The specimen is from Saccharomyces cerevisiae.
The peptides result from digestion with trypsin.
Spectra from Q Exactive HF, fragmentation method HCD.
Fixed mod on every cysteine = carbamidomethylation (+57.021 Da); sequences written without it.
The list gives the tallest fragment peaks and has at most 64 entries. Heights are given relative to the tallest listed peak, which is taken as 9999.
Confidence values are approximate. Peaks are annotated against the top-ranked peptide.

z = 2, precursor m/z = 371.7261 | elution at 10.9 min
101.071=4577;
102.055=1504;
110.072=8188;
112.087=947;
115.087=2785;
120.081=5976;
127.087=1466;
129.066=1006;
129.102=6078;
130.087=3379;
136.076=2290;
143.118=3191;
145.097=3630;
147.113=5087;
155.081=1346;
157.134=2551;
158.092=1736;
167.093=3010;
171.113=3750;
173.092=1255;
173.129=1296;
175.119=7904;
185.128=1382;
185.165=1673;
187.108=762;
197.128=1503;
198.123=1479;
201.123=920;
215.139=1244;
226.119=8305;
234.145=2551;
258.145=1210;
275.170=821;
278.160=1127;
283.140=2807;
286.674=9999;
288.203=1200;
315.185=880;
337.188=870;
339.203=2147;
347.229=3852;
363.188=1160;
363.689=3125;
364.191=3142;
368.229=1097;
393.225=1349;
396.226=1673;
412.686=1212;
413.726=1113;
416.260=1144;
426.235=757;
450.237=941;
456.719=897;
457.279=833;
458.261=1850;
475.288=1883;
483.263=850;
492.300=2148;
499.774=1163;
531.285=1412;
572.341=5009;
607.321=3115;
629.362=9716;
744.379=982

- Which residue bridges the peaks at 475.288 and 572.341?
  It works out to 97.053, which fits proline (P) (residue mass 97.053).

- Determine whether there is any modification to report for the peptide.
  Nope.

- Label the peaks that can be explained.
  y1+ +K (147.113), y2+ +S (234.145), y3+ +L (347.229), y4+ +Q (475.288), y5+ +P (572.341), y5++ (286.674), y6+ +G (629.362), y6++ (315.185), b2+ +LG (171.113), b4+ +PQ (396.226), y1-H2O+ (129.102), y1-NH3+ (130.087), y4-H2O+ (457.279), y4-NH3+ (458.261), y5-NH3++ (278.160), a2+ (143.118), a4+ (368.229), int GPQ (283.140), int PQL (339.203), int PQLS (426.235), Imm-Q (101.071)

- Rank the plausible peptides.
  LGPQLSK
Estimated probability: 99%
Alternatives: none in contention

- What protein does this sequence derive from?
  Large ribosomal subunit protein uL1A (RPL1A, P0CX43), residues 124 to 130.

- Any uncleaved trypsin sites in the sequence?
  Missed sites: 0.

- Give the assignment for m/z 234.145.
  The peak at m/z 234.145 comes from y2+, that is, the last 2 residues (SK), charge 1+.

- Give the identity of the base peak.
  The peak at m/z 286.674 belongs to y5++, i.e. the last 5 residues (PQLSK), charge 2+.